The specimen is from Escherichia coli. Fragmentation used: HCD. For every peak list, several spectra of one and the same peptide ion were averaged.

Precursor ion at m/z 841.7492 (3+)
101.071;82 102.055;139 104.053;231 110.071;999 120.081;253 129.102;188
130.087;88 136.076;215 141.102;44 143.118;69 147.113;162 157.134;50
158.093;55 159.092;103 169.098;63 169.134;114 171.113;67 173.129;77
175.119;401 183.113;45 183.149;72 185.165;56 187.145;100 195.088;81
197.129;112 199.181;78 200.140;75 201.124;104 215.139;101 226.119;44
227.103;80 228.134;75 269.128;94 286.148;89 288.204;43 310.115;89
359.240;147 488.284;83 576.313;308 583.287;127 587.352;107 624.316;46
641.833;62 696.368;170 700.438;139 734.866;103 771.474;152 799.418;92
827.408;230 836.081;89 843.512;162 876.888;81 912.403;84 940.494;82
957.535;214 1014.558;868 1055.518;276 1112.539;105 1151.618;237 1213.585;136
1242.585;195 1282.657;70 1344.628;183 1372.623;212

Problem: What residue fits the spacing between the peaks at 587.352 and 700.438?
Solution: Difference 113.086, in line with leucine or isoleucine (L/I) (residue mass 113.084).

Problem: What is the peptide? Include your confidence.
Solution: ERAPELMIDGEMHGDAALVEAIR
Assignment confidence: 99%
Close rivals: none close

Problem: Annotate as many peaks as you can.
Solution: 175.119 [y1], 288.204 [y2], 359.240 [y3], 488.284 [y4], 587.352 [y5], 700.438 [y6], 771.474 [y7], 957.535 [y9], 1014.558 [y10], 1151.618 [y11], 576.313 [y11++], 1282.657 [y12], 641.833 [y12++], 734.866 [y14++], 286.148 [b2], 583.287 [b5], 696.368 [b6], 827.408 [b7], 940.494 [b8], 1055.518 [b9], 1112.539 [b10], 1372.623 [b12], 876.888 [b16++], 912.403 [b17++], 158.093 [y1-NH3], 269.128 [b2-NH3], 102.055 [a1], 799.418 [a7], 1344.628 [a12], 836.081 [p-NH3+++], 141.102 [AP-CO internal], 169.098 [AP internal], 195.088 [HG internal], 227.103 [PE internal], 310.115 [HGD internal], 104.053 [imm. M], 110.071 [imm. H]

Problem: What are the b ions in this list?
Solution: b2, b5, b6, b7, b8, b9, b10, b12, b16 and b17.

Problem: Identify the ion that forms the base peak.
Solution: m/z 110.071 is assigned as imm. H, that is, the immonium ion of histidine.

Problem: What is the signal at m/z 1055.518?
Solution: m/z 1055.518 is identified as b9, representing the first 9 residues (ERAPELMID), charge 1+.